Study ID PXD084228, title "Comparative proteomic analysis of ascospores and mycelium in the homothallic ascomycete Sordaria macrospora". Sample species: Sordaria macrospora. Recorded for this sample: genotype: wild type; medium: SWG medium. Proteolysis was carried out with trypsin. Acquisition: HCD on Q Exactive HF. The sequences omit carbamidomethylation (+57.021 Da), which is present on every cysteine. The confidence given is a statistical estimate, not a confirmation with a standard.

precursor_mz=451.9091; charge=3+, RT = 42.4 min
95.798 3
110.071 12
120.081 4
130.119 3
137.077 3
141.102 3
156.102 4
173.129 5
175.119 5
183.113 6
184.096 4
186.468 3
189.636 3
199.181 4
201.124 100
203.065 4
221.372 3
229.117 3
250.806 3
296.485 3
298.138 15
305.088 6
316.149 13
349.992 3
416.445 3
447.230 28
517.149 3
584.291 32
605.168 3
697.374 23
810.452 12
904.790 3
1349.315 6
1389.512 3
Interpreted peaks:
175.12: y1 +R
447.23: y5
584.29: y6 +H
697.37: y7 +L
810.45: y8 +I
229.12: b2 +DL
201.12: a2
316.15: a3
203.07: internal DS
110.07: H immonium
Assignment: DLDSIILHGGASR - 0.99
Mods: none; Chemical formula: C57H96N18O20; Error: +0.5 ppm; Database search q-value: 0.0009; Protein match: Uncharacterized protein (SMACR_08187, A0A8S8ZLK3); Observed mass: 1352.705 Da